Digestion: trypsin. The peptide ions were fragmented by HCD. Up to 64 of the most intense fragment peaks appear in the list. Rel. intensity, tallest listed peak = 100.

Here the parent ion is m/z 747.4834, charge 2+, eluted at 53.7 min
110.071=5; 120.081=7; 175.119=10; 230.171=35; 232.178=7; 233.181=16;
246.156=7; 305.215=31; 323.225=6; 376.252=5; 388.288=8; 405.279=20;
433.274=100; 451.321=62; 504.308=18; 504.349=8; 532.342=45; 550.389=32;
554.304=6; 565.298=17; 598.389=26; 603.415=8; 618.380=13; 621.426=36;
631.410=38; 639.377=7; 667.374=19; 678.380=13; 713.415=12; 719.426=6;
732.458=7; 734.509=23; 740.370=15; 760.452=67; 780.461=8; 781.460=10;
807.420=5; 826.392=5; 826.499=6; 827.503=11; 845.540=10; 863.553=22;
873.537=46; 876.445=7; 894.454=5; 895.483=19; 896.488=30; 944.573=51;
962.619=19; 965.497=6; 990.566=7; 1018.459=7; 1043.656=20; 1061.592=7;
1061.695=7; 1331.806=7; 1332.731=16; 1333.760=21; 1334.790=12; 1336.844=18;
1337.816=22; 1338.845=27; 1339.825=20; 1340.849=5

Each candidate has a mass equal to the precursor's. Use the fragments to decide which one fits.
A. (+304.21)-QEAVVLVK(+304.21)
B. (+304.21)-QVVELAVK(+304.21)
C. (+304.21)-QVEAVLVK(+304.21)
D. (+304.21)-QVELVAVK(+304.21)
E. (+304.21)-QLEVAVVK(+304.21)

Option B: (+304.21)-QVVELAVK(+304.21). The counts of b and y ions that match are 6 for A, 13 for B, 8 for C, 10 for D and 6 for E.

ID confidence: near certain
Peaks accounted for: 305.22 is intact tag | 405.28 is a1 | 433.27 is b1 | 451.32 is y1 | 504.35 is a2 | 532.34 is b2 | 550.39 is y2 | 603.42 is a3 | 621.43 is y3 | 631.41 is b3 | 732.46 is a4 | 734.51 is y4 | 760.45 is b4 | 845.54 is y5-H2O | 863.55 is y5 | 873.54 is b5 | 944.57 is b6 | 962.62 is y6 | 1061.70 is y7